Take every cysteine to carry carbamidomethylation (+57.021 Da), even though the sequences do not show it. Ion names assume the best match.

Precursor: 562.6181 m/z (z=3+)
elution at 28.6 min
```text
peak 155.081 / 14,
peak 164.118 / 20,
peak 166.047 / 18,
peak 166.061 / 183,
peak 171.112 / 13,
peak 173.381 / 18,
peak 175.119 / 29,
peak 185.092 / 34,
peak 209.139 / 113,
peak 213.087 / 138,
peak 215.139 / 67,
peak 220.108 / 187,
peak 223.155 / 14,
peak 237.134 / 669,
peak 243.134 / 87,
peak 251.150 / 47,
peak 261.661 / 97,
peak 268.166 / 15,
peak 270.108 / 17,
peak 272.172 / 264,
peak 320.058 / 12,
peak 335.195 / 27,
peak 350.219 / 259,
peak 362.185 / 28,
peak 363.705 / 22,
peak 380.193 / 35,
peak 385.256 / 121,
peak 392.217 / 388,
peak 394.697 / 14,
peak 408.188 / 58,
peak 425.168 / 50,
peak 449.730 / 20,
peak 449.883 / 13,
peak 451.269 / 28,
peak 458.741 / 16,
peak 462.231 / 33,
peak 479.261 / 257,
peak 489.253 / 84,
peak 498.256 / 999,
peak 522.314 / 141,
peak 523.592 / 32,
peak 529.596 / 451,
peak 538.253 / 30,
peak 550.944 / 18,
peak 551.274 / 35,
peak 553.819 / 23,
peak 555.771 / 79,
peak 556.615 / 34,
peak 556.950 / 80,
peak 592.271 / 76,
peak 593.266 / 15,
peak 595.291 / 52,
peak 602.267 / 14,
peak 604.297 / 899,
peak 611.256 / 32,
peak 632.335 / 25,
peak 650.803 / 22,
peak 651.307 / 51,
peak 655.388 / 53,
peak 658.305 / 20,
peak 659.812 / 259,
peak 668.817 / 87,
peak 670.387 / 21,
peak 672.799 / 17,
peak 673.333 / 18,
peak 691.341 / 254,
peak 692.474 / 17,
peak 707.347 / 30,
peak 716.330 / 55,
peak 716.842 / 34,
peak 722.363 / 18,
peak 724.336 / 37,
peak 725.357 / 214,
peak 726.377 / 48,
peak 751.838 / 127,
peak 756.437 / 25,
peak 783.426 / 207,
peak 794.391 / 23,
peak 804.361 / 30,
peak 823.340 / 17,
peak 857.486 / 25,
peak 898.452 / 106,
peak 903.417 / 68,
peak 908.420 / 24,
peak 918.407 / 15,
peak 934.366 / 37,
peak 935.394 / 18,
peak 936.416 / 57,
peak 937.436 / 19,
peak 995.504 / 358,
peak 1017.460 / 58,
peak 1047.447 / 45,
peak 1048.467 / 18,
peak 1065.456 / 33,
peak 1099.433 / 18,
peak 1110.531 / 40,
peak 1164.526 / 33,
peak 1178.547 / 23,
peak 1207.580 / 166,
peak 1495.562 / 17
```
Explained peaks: 498.26 (y9^2+), 604.30 (y11^2+), 237.13 (b2), 529.60 (y14^3+), 392.22 (y7^2+), 995.50 (y9), 272.17 (y2), 350.22 (b3), 659.81 (y12-H2O^2+), 479.26 (b4), 691.34 (b6), 725.36 (y13^2+), 783.43 (y7), 1207.58 (y11), 522.31 (y4), 213.09 (internal-PD), 385.26 (y3), 209.14 (a2), 898.45 (y8), 261.66 (y4^2+), 243.13 (internal-LE), 668.82 (y12^2+), 489.25 (y9-H2O^2+), 555.77 (y10^2+), 903.42 (b8), 215.14 (internal-LE-CO), 1017.46 (b10), 595.29 (y11-H2O^2+), 425.17 (internal-PDPD), 251.15 (internal-HL), 1110.53 (y10), 380.19 (internal-HLE), 716.84 (y13-NH3^2+), 185.09 (internal-PD-CO), 556.62 (p-H2O^3+), 1164.53 (b11), 611.26 (internal-PDGGFH), 175.12 (y1), 451.27 (a4), 362.19 (internal-HLE-H2O), 335.20 (y5^2+), 363.71 (y6^2+), 449.73 (y8^2+), 673.33 (b6-H2O), 270.11 (internal-PDG), 223.16 (internal-HL-CO), 394.70 (b7^2+)
Peptide call: VHLEPDPDGGFHIPR
Confidence: confident
Mods: none
Monoisotopic mass: 1684.8322 Da
Share of listed intensity explained: 80%
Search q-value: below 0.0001
Taxon: Ferrimicrobium acidiphilum
Precursor neutral mass: 1684.832 Da

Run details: The sample was obtained from Ferrimicrobium acidiphilum DSM 19497. Sample conditions: strain: DSM 19497; material: cells. Protease used: trypsin. Data were collected with HCD fragmentation on Orbitrap Fusion.